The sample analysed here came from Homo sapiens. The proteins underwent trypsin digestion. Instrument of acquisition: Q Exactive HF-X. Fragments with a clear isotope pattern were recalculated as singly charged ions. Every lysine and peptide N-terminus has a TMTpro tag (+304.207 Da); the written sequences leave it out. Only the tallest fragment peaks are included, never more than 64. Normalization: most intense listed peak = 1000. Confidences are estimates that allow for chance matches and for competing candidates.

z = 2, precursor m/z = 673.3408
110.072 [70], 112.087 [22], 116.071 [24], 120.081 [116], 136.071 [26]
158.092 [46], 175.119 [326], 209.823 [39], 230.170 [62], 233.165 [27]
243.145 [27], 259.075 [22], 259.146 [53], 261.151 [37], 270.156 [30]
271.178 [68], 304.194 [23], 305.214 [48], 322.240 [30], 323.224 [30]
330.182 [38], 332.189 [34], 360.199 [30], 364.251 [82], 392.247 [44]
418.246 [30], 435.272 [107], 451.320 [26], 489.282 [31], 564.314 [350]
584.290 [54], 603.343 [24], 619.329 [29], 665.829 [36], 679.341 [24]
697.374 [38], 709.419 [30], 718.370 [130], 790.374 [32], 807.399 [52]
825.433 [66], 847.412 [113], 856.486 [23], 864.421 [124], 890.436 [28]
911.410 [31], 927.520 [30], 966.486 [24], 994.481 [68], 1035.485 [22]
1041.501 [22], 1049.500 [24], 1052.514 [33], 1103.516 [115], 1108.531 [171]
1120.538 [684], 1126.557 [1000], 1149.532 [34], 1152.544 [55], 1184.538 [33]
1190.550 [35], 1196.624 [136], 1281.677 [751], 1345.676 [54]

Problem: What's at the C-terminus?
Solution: R, that is, arginine.

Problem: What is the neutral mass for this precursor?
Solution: 1344.667 Da, from (m/z − 1.00728) × 2.

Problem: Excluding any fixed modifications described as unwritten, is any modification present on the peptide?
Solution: Yes, this peptide carries oxidation on M2.

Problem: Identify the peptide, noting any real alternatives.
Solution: SM[Oxidation]QDEFIR (0.99)

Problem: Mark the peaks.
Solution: 112.087 is immonium R-17 | 120.081 is immonium F | 158.092 is y1-17 | 175.119 is y1 | 271.178 is y2-17 | 305.214 is whole tag | 364.251 is a1 | 392.247 is b1 | 418.246 is y3-17 | 435.272 is y3 | 564.314 is y4 | 603.343 is b3-64 | 679.341 is y5 | 718.370 is b4-64 | 790.374 is y6-17 | 807.399 is y6 | 847.412 is b5-64 | 890.436 is y7-64 | 911.410 is b5 | 994.481 is b6-64 | 1345.676 is precursor

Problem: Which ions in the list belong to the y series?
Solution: y1, y3, y4, y5 and y6.

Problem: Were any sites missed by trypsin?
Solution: The peptide contains none.

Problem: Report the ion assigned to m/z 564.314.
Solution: m/z 564.314 corresponds to y4, i.e. the last 4 residues (EFIR), charge 1+.